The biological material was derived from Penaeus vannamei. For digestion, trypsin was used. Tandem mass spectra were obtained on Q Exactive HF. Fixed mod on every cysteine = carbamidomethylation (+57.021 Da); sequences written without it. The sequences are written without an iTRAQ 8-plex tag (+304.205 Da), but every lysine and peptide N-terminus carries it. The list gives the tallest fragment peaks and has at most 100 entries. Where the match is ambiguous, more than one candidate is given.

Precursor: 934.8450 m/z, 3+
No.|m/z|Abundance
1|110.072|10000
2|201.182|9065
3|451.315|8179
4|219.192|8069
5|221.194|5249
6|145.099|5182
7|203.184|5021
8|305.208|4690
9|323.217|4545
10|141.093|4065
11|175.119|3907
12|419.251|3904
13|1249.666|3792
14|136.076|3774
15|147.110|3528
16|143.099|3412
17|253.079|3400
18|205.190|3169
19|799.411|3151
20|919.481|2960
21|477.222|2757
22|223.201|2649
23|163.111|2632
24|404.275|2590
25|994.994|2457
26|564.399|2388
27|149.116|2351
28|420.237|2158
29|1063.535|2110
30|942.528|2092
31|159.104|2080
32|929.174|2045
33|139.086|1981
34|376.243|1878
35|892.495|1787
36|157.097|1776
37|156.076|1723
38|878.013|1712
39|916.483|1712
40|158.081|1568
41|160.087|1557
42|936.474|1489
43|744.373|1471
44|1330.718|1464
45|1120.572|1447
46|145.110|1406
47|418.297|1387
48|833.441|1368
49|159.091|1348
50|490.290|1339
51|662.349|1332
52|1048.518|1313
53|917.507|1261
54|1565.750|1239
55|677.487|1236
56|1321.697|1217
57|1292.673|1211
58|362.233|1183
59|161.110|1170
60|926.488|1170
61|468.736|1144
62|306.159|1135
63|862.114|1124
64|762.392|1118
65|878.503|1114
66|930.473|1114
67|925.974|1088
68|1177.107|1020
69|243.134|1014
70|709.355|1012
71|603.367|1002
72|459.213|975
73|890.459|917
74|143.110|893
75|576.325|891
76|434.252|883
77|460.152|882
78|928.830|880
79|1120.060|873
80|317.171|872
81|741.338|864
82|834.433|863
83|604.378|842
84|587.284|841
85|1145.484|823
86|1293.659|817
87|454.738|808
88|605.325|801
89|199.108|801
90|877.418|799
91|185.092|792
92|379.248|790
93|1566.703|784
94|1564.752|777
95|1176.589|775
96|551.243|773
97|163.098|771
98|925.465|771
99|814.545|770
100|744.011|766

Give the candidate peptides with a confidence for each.
NALNSDEPARDVTTAEHLLK
Est. probability: 0.99

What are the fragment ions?
110.072 is H immonium | 451.315 is y1 | 419.251 is b1 | 919.481 is b6 | 994.994 is b16^2 | 564.399 is y2 | 1063.535 is b17^2 | 942.528 is y14^2 | 929.174 is parent-NH3^3 | 878.013 is y13^2 | 744.373 is b11^2 | 490.290 is b2 | 1048.518 is b7 | 677.487 is y3 | 930.473 is b15^2 | 603.367 is b3 | 928.830 is parent-H2O^3 | 1120.060 is b18^2 | 1176.589 is b19^2 | 814.545 is y4

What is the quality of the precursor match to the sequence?
Since the calculated m/z is 934.8450, the error works out to 0.0 ppm.